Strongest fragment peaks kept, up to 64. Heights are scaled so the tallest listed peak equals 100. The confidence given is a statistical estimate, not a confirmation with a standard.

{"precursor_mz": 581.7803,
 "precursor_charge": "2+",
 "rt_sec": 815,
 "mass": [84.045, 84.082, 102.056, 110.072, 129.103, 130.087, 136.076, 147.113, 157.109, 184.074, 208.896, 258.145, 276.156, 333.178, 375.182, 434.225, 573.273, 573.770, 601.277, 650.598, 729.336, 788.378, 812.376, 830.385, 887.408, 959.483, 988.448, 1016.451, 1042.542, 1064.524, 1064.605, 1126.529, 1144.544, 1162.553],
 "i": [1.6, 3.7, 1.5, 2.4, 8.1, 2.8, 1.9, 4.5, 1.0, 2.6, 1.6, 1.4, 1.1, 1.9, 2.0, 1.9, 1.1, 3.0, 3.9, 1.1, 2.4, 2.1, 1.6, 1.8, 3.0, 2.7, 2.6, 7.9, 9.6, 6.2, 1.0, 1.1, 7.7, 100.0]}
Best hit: RSMPEQTGEK
Confidence in the match: near certain, 99%
Modifications: none; Calculated mass: 1161.5448 Da; Share of listed intensity explained: 79%; Source protein: Large ribosomal subunit protein eL30 (RPL30, P62888); Protein positions: 106-115; Protein's organism: Homo sapiens; Observed mass: 1161.546 Da; Residues whose order the peaks leave open: R1-M3, P4-E5
Labelled peaks: [(147.113, "y1"), (276.156, "y2"), (333.178, "y3"), (434.225, "y4"), (788.378, "y7"), (375.182, "b3"), (601.277, "b5"), (729.336, "b6"), (830.385, "b7"), (887.408, "b8"), (1016.451, "b9"), (129.103, "y1-H2O"), (130.087, "y1-NH3"), (258.145, "y2-H2O"), (988.448, "y9-H2O"), (812.376, "b7-H2O"), (573.273, "parent-NH3^2+"), (1162.553, "parent"), (84.045, "Imm-E-H2O"), (84.082, "Imm-K-NH3"), (102.056, "Imm-E")]

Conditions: Sample from Homo sapiens. Recorded for this sample: material: ovarian tumor tissue; clinical group: high-grade serous ovarian carcinoma; extract: MHC class I immunoprecipitated peptides (W6/32). Which protease was used? None; the peptides were measured undigested. Instrument | Q Exactive HF.